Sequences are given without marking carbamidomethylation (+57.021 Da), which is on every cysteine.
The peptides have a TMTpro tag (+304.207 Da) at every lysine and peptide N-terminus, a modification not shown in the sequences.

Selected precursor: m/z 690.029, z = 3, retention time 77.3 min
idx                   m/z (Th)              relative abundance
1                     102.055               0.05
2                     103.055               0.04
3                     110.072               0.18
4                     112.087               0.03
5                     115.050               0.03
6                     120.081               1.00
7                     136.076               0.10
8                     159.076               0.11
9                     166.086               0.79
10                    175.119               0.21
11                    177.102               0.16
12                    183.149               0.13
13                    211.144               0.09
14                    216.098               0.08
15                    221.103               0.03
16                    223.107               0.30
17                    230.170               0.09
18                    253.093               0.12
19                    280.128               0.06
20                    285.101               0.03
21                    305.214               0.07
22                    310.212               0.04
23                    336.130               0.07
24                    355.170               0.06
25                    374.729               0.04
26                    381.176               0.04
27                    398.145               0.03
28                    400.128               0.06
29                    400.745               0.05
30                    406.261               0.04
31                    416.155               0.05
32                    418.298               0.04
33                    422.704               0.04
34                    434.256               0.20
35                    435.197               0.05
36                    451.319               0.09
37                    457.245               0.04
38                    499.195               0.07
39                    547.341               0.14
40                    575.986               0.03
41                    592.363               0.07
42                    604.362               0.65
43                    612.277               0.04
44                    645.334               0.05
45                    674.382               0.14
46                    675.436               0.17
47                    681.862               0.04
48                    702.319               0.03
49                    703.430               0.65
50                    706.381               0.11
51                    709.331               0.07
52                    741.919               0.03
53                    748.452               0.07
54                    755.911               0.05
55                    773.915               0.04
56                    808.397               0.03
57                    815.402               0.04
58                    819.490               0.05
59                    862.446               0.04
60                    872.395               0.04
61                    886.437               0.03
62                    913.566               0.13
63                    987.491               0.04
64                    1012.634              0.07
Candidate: ELGVPIVM[+15.9949]HDYLTGGF (prob. 0.99)
Mods: oxidation on M8; Elemental formula: C89[13C]7H147N19[15N]2O27S; Calculated monoisotopic mass: 2067.0672 Da; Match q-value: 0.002; Precursor neutral mass: 2067.065 Da; Order taken from the database: P5-I6, M8-D10, Y11-L12
Peaks accounted for:
102.055  E immonium
110.072  H immonium
115.050  int(GG)
120.081  F immonium
136.076  Y immonium
159.076  int(TG)
166.086  y1
183.149  int(PI-28)
211.144  int(PI)
216.098  int(TGG)
223.107  y2
253.093  int(HD)
280.128  y3
285.101  int(M[+15.9949]H)
305.214  intact tag
310.212  int(VPI)
381.176  y4
400.128  int(M[+15.9949]HD)
406.261  a1
416.155  int(HDY)
434.256  b1
457.245  int(PIVM[+15.9949])
499.195  int(VM[+15.9949]HD)
547.341  b2
604.362  b3
675.436  a4
703.430  b4
706.381  b10^2
709.331  int(PIVM[+15.9949]HD)
913.566  b6
1012.634  b7

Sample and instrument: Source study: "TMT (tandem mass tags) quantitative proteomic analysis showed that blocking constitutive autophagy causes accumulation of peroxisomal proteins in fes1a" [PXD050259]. The origin of the sample is Arabidopsis thaliana. Experimental condition: material: seedlings; medium: MS solid medium. Proteins were proteolysed with trypsin. The instrument in this experiment was Q Exactive HF; ions were fragmented by HCD.